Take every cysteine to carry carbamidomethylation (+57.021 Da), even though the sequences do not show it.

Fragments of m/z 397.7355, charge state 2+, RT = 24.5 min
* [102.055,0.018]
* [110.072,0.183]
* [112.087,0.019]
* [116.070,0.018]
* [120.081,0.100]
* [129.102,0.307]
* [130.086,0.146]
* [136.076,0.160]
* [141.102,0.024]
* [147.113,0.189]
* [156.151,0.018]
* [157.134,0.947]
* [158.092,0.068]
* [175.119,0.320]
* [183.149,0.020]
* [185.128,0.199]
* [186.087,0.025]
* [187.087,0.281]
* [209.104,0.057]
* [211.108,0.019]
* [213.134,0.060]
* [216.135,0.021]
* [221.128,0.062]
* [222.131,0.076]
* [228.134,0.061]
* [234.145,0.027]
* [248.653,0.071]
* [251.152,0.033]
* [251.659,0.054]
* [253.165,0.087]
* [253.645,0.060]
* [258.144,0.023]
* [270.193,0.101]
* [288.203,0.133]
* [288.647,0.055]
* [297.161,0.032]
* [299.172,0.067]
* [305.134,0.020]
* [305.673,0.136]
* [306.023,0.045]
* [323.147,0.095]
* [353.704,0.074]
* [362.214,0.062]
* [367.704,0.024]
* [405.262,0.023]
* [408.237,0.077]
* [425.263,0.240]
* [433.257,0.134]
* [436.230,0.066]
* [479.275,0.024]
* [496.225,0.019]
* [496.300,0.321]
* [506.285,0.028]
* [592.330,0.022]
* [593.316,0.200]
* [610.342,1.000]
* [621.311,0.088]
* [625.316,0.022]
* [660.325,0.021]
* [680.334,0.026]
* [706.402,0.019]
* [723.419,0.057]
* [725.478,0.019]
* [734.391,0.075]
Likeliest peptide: ALNAHLR
Estimated probability: 0.99
Modifications: none | Theoretical neutral mass: 793.4559 Da | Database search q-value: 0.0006 | Source protein: Probable D-lactate dehydrogenase, mitochondrial (LDHD, Q86WU2) | Residues the ladder does not order: none
Fragment annotation: {"610.342": "y5", "157.134": "a2", "496.300": "y4", "175.119": "y1", "425.263": "y3", "593.316": "y5-NH3", "185.128": "b2", "110.072": "imm H", "305.673": "y5²⁺", "288.203": "y2", "270.193": "y2-H2O", "323.147": "internal NAH", "408.237": "y3-NH3", "353.704": "y6-NH3²⁺", "248.653": "y4²⁺", "158.092": "y1-NH3", "299.172": "b3", "436.230": "internal LNAH", "362.214": "y6²⁺", "228.134": "internal LN", "209.104": "internal AH", "723.419": "y6", "251.152": "internal HL", "297.161": "y5-NH3²⁺", "186.087": "internal NA", "479.275": "y4-NH3", "706.402": "y6-NH3", "112.087": "imm R-NH3"}

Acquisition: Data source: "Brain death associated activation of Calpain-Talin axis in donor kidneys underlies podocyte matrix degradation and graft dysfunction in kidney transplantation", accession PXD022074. Organism(s): Homo sapiens. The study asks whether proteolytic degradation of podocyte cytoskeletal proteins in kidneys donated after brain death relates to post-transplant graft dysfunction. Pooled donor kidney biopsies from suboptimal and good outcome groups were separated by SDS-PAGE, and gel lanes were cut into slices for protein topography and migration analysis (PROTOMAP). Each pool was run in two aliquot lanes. Digestion: trypsin. Data were collected on Q Exactive HF.